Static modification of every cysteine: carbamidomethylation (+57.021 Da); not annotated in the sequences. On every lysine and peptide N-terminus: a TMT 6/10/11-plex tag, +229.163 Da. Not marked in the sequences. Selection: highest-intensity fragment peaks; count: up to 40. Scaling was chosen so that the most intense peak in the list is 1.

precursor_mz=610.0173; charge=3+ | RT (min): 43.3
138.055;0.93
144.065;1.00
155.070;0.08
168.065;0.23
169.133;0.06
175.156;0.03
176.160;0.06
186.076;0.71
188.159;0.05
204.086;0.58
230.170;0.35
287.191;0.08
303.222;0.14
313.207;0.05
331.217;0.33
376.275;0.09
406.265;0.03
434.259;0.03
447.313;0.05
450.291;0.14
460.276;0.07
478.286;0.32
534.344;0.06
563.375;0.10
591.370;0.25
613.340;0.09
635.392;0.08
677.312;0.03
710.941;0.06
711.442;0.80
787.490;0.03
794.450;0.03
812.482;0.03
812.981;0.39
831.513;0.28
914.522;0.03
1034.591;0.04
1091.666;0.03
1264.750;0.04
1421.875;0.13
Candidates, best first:
1) TFIPVTSAK + O-linked sugar of composition HexNAc2 (+406.159 Da) (site open)	0.90
Precursor neutral mass: 1827.030 Da
Annotated peaks: 138.055 = oxonium HexNAc fragment; 144.065 = oxonium HexNAc fragment; 168.065 = oxonium HexNAc-2H2O; 186.076 = oxonium HexNAc-H2O; 204.086 = oxonium HexNAc; 230.170 = whole tag; 303.222 = a1; 331.217 = b1; 376.275 = y1; 447.313 = y2; 450.291 = a2; 460.276 = b2-H2O; 478.286 = b2; 534.344 = y3; 563.375 = a3; 591.370 = b3; 635.392 = y4; 711.442 = Y0++; 787.490 = b5; 812.981 = Y1++; 831.513 = y6; 914.522 = precursor++; 1091.666 = y8; 1421.875 = Y0

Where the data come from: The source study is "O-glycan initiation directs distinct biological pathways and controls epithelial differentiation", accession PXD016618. The biological source of the sample is Homo sapiens. The study asks which biological pathways depend on each of the three main O-glycan initiating enzymes (GalNAc-T1, T2, T3) in keratinocytes. Isogenic HaCaT knockout lines were compared with wild type using transcriptomics, phosphoproteomics and differential O-glycoproteomics. These runs are high pH fractions of one TMT10plex-labelled mix of wild type and knockout clones, enriched for O-glycopeptides by Jacalin lectin. Recorded for this sample: run type: fraction series; strain: HaCaT; material: keratinocyte cell line; extract: Jacalin lectin enriched desialylated O-glycopeptides; method: TMT10plex, Orbitrap Fusion, HCD/ETD; mixed conditions: wild type, GALNT1 knockout, GALNT2 knockout, GALNT3 knockout (three clones each); fraction: high pH fraction 8. The sample was digested using trypsin.